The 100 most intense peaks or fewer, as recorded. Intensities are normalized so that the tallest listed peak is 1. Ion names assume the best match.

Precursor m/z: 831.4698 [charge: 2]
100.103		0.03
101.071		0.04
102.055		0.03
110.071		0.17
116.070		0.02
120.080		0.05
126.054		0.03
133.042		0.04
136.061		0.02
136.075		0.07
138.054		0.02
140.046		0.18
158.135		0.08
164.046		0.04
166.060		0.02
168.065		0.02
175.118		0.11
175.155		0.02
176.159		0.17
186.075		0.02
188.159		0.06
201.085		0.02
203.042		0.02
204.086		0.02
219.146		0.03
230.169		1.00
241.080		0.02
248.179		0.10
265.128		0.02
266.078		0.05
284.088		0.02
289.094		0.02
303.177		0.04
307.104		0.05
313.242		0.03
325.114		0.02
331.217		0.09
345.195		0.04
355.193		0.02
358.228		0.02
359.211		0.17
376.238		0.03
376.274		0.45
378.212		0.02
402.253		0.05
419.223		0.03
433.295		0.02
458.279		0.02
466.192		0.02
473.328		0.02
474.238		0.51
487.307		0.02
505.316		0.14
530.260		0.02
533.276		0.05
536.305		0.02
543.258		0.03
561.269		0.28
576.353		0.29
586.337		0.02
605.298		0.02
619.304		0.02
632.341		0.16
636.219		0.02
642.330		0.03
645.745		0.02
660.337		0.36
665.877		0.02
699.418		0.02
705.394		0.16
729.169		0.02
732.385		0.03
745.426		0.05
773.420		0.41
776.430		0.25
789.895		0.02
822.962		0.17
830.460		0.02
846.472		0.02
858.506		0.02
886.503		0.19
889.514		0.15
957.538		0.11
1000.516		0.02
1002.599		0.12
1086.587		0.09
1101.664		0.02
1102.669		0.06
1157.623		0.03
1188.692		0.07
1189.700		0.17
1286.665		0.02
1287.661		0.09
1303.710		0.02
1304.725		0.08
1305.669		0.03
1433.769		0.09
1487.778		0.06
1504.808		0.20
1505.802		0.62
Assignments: 102.055 is E immonium, 201.085 is internal-AE, 230.169 is intact tag, 331.217 is a1, 359.211 is b1, 376.274 is y1, 474.238 is b2, 487.307 is y2-H2O, 505.316 is y2, 533.276 is a3, 543.258 is b3-H2O, 561.269 is b3, 576.353 is y3, 586.337 is y9-NH3++, 632.341 is a4, 642.330 is b4-H2O, 660.337 is b4, 705.394 is y4, 745.426 is a5, 773.420 is b5, 776.430 is y5, 822.962 is prec-NH3++, 858.506 is a6, 886.503 is b6, 889.514 is y6, 957.538 is b7, 1002.599 is y7, 1086.587 is b8, 1101.664 is y8, 1157.623 is b9, 1188.692 is y9, 1286.665 is b10
Match: [+229.1629]-EDSVLLAEAEK[+229.1629], probability 0.99
PTMs: a TMT 6/10/11-plex tag on the N-terminus and a TMT 6/10/11-plex tag on K11; Elemental formula: C67[13C]8H126N14[15N]2O25; Precursor error: -2.3 ppm; Intensity explained: 60%; Bonds covered: 10 of 10; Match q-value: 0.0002; Protein: Fibronectin type-III domain-containing protein (NEMVEDRAFT_v1g245242, A7SH50); Taxon: Nematostella vectensis; Observed mass: 1660.925 Da

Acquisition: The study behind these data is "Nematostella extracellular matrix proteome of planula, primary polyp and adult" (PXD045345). The sample originates from Nematostella vectensis. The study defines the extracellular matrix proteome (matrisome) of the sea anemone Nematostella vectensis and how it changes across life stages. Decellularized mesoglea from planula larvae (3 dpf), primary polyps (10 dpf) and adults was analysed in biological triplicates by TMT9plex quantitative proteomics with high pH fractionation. Conditions of this sample: material: decellularized mesoglea (extracellular matrix). The digest was prepared with trypsin. Acquired on Q Exactive.